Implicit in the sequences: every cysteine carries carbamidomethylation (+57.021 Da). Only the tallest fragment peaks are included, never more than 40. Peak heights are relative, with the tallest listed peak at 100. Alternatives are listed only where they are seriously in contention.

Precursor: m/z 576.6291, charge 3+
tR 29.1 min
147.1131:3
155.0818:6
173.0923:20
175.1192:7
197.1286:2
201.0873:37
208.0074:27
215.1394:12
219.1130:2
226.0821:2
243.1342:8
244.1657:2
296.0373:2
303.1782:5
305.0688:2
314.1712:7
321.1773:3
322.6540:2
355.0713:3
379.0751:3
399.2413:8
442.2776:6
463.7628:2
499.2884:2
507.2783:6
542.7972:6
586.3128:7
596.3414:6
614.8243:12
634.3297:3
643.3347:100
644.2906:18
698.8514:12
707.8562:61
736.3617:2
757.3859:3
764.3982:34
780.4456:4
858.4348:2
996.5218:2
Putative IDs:
  AELEGGSASEGAARPVAR - 99%
PTMs: none | Theoretical neutral mass: 1726.8598 Da | Precursor mass error: +3.3 ppm | Source protein: Macrophage colony-stimulating factor 1 (Csf1, P07141) | Residues: 450-467 | Taxon: Mus musculus
Annotation: {"a2+": 173.0923, "y1+": 175.1192, "int. PV": 197.1286, "b2+": 201.0873, "int. EL-CO": 215.1394, "int. EL": 243.1342, "b3+": 314.1712, "y8++": 399.2413, "y4+": 442.2776, "y9++": 463.7628, "y10++": 507.2783, "y11++": 542.7972, "y12++": 586.3128, "y13++": 614.8243, "y14-H2O++": 634.3297, "y14++": 643.3347, "b7+": 644.2906, "y15-H2O++": 698.8514, "y15++": 707.8562, "y16++": 764.3982, "y8-NH3+": 780.4456, "y10-NH3+": 996.5218}

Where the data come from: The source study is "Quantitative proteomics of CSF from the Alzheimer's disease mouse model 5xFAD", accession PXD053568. The sample was obtained from Mus musculus. The study tests how amyloid pathology in the 5xFAD Alzheimer's disease mouse model changes the cerebrospinal fluid proteome, using an improved CSF collection method. CSF from 7-month-old 5xFAD mice and wild-type littermates (n = 5 each) was analysed by label-free LC-MS/MS with both data-dependent and data-independent acquisition. Experimental condition: material: cerebrospinal fluid. The sample was digested using trypsin. Run on Q Exactive HF, fragmented with HCD.